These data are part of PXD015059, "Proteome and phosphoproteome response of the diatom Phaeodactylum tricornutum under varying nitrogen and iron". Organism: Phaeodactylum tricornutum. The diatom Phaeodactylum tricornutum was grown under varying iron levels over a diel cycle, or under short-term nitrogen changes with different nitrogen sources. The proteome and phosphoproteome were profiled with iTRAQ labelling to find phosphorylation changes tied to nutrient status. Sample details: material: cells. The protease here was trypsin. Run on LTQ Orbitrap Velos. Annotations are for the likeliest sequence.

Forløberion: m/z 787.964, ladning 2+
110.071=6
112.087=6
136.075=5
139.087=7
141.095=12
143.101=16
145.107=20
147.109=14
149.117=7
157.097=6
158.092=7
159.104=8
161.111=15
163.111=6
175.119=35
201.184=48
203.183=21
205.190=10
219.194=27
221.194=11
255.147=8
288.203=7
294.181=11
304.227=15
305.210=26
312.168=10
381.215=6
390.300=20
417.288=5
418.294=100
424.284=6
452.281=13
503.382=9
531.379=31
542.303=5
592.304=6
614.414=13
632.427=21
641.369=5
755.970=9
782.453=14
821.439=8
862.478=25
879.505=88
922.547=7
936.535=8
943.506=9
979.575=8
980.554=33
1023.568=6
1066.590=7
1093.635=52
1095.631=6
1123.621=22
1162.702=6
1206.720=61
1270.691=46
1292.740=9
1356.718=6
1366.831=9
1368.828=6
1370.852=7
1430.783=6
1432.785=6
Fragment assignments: [(112.087, "immonium R-17"), (158.092, "y1-17"), (175.119, "y1"), (255.147, "y2-17"), (305.210, "tag ion"), (312.168, "y3-17"), (424.284, "a1"), (452.281, "b1"), (542.303, "y5"), (641.369, "y6"), (821.439, "b6"), (922.547, "y9"), (979.575, "y10"), (1066.590, "y11"), (1123.621, "y12")]
Best match: [iTRAQ8plex]-FGSGPALVNVGPR
Estimated confidence: probable
Chemical formula: C64[13C]7H115N20[15N]O19
Monoisotopic mass: 1573.8883 Da
Share of listed intensity explained: 16%
Species: Phaeodactylum tricornutum
Residues the ladder does not order: P5-A6, N9-P12